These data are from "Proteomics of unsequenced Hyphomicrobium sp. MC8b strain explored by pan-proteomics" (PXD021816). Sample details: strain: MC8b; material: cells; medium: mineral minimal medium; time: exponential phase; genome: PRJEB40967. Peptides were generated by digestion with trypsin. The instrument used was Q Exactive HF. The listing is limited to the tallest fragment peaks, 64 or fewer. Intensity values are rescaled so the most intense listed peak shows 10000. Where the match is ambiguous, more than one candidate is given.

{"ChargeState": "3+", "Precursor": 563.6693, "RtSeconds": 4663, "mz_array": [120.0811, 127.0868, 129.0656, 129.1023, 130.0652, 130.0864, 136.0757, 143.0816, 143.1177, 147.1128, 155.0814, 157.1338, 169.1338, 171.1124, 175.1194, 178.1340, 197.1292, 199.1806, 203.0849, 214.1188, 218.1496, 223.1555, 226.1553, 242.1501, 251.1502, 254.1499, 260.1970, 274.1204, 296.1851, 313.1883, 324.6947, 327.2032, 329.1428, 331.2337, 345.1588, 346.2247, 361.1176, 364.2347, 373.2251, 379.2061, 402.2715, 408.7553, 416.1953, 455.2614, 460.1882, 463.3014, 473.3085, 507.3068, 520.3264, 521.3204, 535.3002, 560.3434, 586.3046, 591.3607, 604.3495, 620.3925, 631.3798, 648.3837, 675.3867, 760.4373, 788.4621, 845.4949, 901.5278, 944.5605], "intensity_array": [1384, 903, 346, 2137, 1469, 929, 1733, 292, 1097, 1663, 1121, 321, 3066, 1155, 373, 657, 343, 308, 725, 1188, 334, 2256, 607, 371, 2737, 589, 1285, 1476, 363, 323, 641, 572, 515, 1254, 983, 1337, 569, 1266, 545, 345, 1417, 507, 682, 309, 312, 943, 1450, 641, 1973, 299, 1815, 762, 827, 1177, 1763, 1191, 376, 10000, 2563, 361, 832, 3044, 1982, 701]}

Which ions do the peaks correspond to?
* 147.1128 = y1 +K
* 260.1970 = y2 +L
* 331.2337 = y3 +A
* 402.2715 = y4 +A
* 944.5605 = y10
* 251.1502 = b2 +HL
* 463.3014 = b4 +VI
* 520.3264 = b5 +G
* 591.3607 = b6 +A
* 296.1851 = b6++
* 648.3837 = b7 +G
* 324.6947 = b7++
* 373.2251 = b8++ +P
* 129.1023 = y1-H2O
* 130.0864 = y1-NH3
* 223.1555 = a2
* 620.3925 = a7
* 242.1501 = internal IGA
* 313.1883 = internal GAAL

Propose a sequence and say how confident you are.
HLVIGAGPIGLAMGAALK (95%)

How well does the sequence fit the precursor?
Compared with the calculated m/z (563.6675), the error amounts to +3.2 ppm.

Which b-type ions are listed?
b2, b4, b5, b6, b7 and b8.

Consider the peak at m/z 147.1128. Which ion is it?
m/z 147.1128 corresponds to y1, i.e. the last residue (K), charge 1+.